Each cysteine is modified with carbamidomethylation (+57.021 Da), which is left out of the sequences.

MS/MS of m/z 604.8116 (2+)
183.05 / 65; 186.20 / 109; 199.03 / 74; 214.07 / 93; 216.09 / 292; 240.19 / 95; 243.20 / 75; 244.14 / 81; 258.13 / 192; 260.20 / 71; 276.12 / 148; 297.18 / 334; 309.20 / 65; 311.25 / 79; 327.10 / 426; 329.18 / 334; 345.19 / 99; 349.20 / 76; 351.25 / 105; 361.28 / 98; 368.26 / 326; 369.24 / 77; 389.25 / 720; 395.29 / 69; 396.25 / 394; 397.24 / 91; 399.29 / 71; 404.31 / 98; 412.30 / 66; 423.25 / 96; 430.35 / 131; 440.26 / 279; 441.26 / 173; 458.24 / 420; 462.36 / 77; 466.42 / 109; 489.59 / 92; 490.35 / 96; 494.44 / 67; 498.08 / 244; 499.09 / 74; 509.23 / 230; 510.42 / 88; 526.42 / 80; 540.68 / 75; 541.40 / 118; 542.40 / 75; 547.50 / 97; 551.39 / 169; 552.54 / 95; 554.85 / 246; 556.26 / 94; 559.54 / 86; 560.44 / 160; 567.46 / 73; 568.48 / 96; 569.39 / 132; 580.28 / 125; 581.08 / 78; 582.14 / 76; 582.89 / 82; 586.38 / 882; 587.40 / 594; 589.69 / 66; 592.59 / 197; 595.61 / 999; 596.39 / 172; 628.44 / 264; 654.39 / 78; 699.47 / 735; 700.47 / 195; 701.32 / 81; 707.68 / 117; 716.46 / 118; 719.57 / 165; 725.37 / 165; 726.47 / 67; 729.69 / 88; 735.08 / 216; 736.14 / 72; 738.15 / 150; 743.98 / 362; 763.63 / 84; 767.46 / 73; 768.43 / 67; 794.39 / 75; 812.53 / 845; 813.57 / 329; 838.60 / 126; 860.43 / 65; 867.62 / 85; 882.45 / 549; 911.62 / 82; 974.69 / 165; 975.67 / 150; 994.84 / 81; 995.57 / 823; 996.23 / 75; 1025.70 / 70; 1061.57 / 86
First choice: NVLYQEIDSK - 98%
Chemical formula: C53H85N13O19 | Calculated mass: 1207.6085 Da | Error: +0.1 ppm | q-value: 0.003 | Protein: Truncated MHC class II analog protein (NWMN_2109, A0A0H3KEC5) | Observed mass: 1207.609 Da | Stretches of unproven order: N1-V2, Q5-I7, D8-K10
Fragment annotation: 186.20 = a2 | 214.07 = b2 | 309.20 = b3-H2O | 327.10 = b3 | 349.20 = y3 | 490.35 = b4 | 595.61 = prec-H2O++ | 719.57 = y6 | 860.43 = b7 | 882.45 = y7 | 995.57 = y8

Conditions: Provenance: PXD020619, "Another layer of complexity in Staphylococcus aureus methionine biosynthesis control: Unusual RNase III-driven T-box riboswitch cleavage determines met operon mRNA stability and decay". The sample was sourced from Staphylococcus aureus subsp. aureus str. Newman. Digestion was done with trypsin. Peptides were fragmented with CID. Fragment tolerance: 0.5 m/z.